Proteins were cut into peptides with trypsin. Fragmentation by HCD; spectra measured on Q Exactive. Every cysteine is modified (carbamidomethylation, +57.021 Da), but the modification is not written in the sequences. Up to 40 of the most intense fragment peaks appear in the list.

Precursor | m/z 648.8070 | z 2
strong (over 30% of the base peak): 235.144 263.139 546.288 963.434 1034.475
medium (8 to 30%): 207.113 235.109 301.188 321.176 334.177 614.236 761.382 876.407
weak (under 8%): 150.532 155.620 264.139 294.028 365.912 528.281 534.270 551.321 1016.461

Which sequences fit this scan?
VYASDSQPGASSK - 99%

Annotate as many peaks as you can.
321.176,y3
546.288,y6
761.382,y8
876.407,y9
963.434,y10
1034.475,y11
263.139,b2
334.177,b3
528.281,y6-H2O
1016.461,y11-H2O
235.144,a2
207.113,int(YA-CO)
235.109,int(YA)

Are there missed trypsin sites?
Missed cleavages: none.

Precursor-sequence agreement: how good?
The error is +0.1 ppm relative to the theoretical m/z of 648.8070.

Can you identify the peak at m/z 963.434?
The peak at m/z 963.434 is assigned to y10, which represents the last 10 residues (SDSQPGASSK), charge 1+.